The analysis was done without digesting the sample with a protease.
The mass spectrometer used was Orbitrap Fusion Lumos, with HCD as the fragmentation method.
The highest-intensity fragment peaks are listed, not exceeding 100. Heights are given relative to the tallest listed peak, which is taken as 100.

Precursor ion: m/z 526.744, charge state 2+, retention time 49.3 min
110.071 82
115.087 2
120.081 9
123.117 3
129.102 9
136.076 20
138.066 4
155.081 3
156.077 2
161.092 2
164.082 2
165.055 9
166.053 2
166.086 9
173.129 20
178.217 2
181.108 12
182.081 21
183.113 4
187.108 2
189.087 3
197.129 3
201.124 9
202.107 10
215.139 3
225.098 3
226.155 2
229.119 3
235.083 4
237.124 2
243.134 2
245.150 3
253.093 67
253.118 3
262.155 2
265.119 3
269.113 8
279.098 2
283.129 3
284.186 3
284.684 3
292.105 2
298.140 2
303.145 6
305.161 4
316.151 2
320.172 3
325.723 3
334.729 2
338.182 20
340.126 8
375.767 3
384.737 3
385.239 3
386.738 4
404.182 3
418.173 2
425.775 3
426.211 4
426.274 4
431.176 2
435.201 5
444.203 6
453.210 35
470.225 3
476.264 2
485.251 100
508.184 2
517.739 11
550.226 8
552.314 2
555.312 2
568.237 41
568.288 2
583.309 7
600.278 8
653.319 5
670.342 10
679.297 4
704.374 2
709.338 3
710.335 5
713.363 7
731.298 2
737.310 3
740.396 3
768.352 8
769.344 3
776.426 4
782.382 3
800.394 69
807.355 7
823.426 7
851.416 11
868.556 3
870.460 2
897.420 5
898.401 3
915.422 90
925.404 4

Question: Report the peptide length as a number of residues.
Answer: 8 residues.

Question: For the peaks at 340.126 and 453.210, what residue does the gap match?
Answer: The spacing comes out at 113.084. That corresponds to leucine or isoleucine (L/I), residue mass 113.084.

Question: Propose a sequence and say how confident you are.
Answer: HDSIDYRF
Probability correct: 0.99
Competing matches: n/a

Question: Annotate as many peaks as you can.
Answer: 166.09 [y1+], 485.25 [y3+], 600.28 [y4+], 713.36 [y5+], 800.39 [y6+], 915.42 [y7+], 253.09 [b2+], 340.13 [b3+], 453.21 [b4+], 568.24 [b5+], 731.30 [b6+], 444.20 [b7++], 305.16 [y2-NH3+], 782.38 [y6-H2O+], 898.40 [y7-NH3+], 235.08 [b2-H2O+], 435.20 [b4-H2O+], 550.23 [b5-H2O+], 225.10 [a2+], 517.74 [p-H2O++], 173.13 [internal-SI-CO], 183.11 [internal-SI-H2O], 201.12 [internal-SI], 229.12 [internal-ID], 279.10 [internal-DY], 298.14 [internal-DSI-H2O], 316.15 [internal-DSI], 320.17 [internal-YR], 431.18 [internal-DSID], 110.07 [imm(H)], 120.08 [imm(F)], 136.08 [imm(Y)]

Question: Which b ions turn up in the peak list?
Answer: b2, b3, b4, b5, b6 and b7.